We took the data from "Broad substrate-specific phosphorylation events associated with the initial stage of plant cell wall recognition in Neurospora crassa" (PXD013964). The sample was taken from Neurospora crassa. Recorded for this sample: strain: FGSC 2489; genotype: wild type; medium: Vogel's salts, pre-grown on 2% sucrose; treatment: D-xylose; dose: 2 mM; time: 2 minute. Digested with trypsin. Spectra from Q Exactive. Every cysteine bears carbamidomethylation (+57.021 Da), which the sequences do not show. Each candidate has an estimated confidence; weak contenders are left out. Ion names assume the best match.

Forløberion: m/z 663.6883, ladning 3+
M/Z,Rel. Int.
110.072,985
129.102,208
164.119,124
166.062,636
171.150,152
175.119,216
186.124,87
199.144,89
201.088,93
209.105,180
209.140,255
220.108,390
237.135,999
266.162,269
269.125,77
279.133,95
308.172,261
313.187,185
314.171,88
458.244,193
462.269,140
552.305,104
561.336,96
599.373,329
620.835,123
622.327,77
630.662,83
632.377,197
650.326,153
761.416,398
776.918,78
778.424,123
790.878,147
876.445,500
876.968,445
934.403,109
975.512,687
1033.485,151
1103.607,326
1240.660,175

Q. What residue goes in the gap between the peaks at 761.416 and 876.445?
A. Difference 115.029, in line with aspartate (D) (residue mass 115.027).

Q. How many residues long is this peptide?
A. The peptide has 18 residues.

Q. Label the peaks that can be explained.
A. 110.072 imm(H), 175.119 y1, 201.088 int AE, 209.105 int HA, 209.140 a2, 237.135 b2, 266.162 int HK, 308.172 b3, 313.187 int IAQ, 314.171 int AEI, 462.269 y4, 552.305 y10++, 561.336 y5, 620.835 y11++, 630.662 y17+++, 632.377 y6, 761.416 y7, 776.918 y14++, 876.445 y8, 876.968 y16++, 975.512 y9, 1103.607 y10, 1240.660 y11

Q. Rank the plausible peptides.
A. VHAEIAQHKVDEAVTSVR (99%)